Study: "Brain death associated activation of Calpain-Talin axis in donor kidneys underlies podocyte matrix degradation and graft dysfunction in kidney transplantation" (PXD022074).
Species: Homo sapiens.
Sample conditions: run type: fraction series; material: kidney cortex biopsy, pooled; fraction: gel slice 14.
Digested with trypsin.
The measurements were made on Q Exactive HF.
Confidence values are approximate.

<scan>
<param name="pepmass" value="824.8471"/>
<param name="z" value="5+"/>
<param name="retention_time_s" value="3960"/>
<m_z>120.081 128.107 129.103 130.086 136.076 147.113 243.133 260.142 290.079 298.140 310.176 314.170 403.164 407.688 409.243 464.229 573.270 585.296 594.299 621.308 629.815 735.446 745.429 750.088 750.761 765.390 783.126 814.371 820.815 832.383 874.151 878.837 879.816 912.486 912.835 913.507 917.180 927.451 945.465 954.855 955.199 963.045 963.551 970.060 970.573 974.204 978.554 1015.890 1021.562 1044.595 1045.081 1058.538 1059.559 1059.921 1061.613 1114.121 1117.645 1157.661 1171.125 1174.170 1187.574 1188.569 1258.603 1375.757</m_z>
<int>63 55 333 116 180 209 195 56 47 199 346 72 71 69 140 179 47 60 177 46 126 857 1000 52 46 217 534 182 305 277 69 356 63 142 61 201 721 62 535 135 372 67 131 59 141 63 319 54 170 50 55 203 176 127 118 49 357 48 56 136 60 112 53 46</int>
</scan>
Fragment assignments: no assignments
Best candidate: unidentified